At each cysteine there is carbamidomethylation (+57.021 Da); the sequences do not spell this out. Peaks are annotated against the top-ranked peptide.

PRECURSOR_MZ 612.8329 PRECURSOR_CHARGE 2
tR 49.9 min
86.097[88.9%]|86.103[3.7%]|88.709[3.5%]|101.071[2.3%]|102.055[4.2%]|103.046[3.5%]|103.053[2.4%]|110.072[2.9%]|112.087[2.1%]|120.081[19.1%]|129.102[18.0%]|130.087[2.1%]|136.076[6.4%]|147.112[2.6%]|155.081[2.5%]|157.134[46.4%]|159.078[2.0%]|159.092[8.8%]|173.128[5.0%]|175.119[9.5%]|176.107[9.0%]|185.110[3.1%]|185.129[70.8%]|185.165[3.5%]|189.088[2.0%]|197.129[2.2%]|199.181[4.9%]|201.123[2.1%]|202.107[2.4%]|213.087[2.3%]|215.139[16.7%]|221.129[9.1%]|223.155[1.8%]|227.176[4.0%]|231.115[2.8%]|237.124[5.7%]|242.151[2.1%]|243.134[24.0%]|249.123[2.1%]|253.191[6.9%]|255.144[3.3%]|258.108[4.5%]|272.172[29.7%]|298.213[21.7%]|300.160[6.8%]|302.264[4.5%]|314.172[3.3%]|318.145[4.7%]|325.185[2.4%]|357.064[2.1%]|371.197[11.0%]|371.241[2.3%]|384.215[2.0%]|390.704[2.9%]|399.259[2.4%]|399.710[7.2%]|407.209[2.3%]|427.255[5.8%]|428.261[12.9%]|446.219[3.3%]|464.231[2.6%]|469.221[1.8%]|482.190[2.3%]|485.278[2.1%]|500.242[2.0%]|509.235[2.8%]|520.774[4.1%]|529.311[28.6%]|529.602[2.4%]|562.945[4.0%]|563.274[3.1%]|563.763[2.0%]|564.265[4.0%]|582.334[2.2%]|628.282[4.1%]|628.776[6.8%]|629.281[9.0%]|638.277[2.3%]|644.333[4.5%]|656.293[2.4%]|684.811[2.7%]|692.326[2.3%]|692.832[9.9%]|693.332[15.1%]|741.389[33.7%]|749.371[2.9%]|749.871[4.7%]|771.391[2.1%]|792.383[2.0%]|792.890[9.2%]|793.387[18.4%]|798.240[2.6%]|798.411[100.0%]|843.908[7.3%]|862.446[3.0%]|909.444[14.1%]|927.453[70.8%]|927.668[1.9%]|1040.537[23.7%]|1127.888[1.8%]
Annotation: 175.119 -> y1 +R, 272.172 -> y2 +P, 371.241 -> y3 +V, 428.261 -> y4 +G, 529.311 -> y5 +T, 644.333 -> y6 +D, 741.389 -> y7 +P, 371.197 -> y7^2+, 798.411 -> y8 +G, 399.710 -> y8^2+, 927.453 -> y9 +E, 464.231 -> y9^2+, 1040.537 -> y10 +I, 520.774 -> y10^2+, 185.129 -> b2 +AL, 298.213 -> b3 +I, 427.255 -> b4 +E, 255.144 -> y2-NH3, 390.704 -> y8-H2O^2+, 909.444 -> y9-H2O, 157.134 -> a2, 399.259 -> a4, 155.081 -> internal GP, 159.078 -> internal TG, 197.129 -> internal VP, 199.181 -> internal LI-CO, 213.087 -> internal PD, 215.139 -> internal IE-CO, 227.176 -> internal LI, 243.134 -> internal IE, 86.097 -> imm L/I, 102.055 -> imm E, 112.087 -> imm R-NH3
Match: ALIEGPDTGVPR
Probability correct: 0.99
Calculated mass: 1223.6510 Da
Mass error: +0.2 ppm
Intensity explained: 68%
Cleavages seen: 10 of 11
Protein: Large ribosomal subunit protein eL14 domain-containing protein (Esi_0118_0023, D7FI71)
Taxon: Ectocarpus siliculosus
Stretches of unproven order: A1-L2

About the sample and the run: Origin (species): Ectocarpus siliculosus. The sample: strain: Ec32; material: histones from isolated nuclei; extract: acid-extracted histones, SDS-PAGE gel band, protease digest. The digest was prepared with trypsin. MS2 spectra: HCD, acquired on Q Exactive HF-X.